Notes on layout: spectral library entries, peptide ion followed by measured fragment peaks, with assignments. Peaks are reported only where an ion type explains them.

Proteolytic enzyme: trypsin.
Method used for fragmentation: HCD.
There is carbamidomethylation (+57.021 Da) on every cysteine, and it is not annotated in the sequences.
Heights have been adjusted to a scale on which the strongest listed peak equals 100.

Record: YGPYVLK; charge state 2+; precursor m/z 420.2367
147.1125 50% [y1],
193.0965 32% [a2],
221.0913 27% [b2],
260.1969 49% [y2],
310.1933 57% [y5(2+)],
318.1445 39% [b3],
359.2652 26% [y3],
360.1917 41% [internal PYV],
417.2135 23% [internal GPYV],
522.3286 31% [y4],
619.3788 57% [y5],
676.3990 100% [y6]
Probability correct: 99%

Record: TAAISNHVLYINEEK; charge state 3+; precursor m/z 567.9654
145.0968 100% [a2],
147.1123 26% [y1],
173.0917 72% [b2],
244.1282 22% [b3],
258.1450 14% [y2-18],
276.1545 14% [y2],
519.2417 16% [y4],
572.7999 13% [y9(2+)],
664.8306 6% [y11-17(2+)],
795.3841 26% [y6],
908.4709 48% [y7],
1007.5373 21% [y8]
Probability correct: 99%

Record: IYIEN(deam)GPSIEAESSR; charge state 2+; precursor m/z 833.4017
155.0816 6% [internal GP],
175.1191 13% [y1],
243.1346 10% [internal IE],
249.1597 74% [a2],
277.1546 100% [b2],
349.1822 8% [y3],
488.2375 8% [y9(2+)],
549.2675 14% [y5],
638.7856 10% [y12(2+)],
678.3042 30% [y6],
791.3849 16% [y7],
975.4773 50% [y9],
1032.4949 84% [y10],
1147.5272 71% [y11],
1258.5466 25% [y12-18],
1276.5739 61% [y12],
1389.6493 28% [y13]
Probability correct: 99%